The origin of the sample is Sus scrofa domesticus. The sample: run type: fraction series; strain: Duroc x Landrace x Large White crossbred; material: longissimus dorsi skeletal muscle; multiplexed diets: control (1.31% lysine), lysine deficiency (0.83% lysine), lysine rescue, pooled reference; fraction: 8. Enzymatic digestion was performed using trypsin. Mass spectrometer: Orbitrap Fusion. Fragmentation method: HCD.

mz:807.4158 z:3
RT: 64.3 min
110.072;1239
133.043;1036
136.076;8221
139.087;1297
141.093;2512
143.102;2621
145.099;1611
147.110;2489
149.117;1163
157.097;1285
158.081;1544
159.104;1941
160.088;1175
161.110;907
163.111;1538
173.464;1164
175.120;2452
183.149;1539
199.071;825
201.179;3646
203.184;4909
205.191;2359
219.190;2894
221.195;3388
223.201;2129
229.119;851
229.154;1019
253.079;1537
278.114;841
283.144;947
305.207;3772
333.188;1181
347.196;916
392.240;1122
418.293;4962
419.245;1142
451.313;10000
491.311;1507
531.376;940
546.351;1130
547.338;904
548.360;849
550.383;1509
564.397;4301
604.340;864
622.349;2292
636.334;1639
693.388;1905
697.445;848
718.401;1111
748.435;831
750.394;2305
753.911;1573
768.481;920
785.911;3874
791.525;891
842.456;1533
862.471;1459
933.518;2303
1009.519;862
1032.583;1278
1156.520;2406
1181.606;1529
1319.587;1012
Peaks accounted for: 451.313 = y1 | 564.397 = y2 | 791.525 = y4 | 392.240 = b1 | 491.311 = b2 | 622.349 = b3 | 693.388 = b4 | 1156.520 = b8 | 1319.587 = b9 | 604.340 = b3-H2O | 133.043 = Imm-C(cam) | 136.076 = Imm-Y
Possible identities:
1) [+304.2054]-SVMASC[+57.0215]SEYFYNILK[+304.2054]	0.99
Monoisotopic mass: 2419.2377 Da
Precursor error: -5.0 ppm
Backbone bonds with an ion: 9 of 14
From protein: Kelch-like protein 31 (KLHL31, A0A8D1QUD8)
Protein positions: 89-103
Observed mass: 2419.226 Da
Residues the ladder does not order: S5-E8, F10-Y11, N12-I13